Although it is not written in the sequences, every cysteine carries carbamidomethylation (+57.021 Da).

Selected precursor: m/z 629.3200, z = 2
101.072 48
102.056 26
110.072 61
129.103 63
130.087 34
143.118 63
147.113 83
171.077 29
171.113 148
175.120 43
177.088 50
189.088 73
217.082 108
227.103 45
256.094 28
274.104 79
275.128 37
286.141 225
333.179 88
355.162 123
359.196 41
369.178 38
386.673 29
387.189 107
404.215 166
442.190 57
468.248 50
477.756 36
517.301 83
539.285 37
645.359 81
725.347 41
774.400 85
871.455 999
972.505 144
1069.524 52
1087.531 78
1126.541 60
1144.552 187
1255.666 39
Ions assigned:
101.07,imm(Q)
102.06,imm(E)
129.10,y_1-H2O
130.09,y_1-NH3
143.12,a_2
147.11,y_1
171.11,b_2
189.09,internal-DT-CO
217.08,internal-DT
227.10,internal-PE
256.09,internal-GDT-H2O
274.10,internal-GDT
286.14,b_3
333.18,y_3
355.16,internal-PEQ
359.20,a_4
369.18,b_4-H2O
387.19,b_4
404.22,y_4
468.25,internal-PEQI
517.30,y_5
539.29,internal-PEQIA
645.36,y_6
774.40,y_7
871.46,y_8
972.51,y_9
1069.52,y_10-H2O
1087.53,y_10
1126.54,y_11-H2O
1144.55,y_11
Proposed sequence: LGDTPEQIAGEK
Posterior probability: 99%
Close rivals: none close
Mods: none
Chemical formula: C53H88N14O21
Explained intensity: 89%
Protein's organism: Streptomyces rimosus
Neutral mass: 1256.625 Da

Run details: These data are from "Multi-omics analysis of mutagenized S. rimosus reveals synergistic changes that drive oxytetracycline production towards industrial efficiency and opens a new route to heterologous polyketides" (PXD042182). Sample species: Streptomyces rimosus subsp. rimosus. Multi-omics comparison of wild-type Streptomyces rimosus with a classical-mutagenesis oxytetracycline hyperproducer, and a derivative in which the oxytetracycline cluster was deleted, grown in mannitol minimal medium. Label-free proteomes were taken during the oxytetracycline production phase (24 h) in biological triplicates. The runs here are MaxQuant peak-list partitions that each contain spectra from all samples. Conditions of this sample: material: cells. Digestion was done with trypsin. Analysis was carried out on Q Exactive HF. Multiply charged fragments may be listed at their singly charged m/z, since the data were charge-deconvoluted.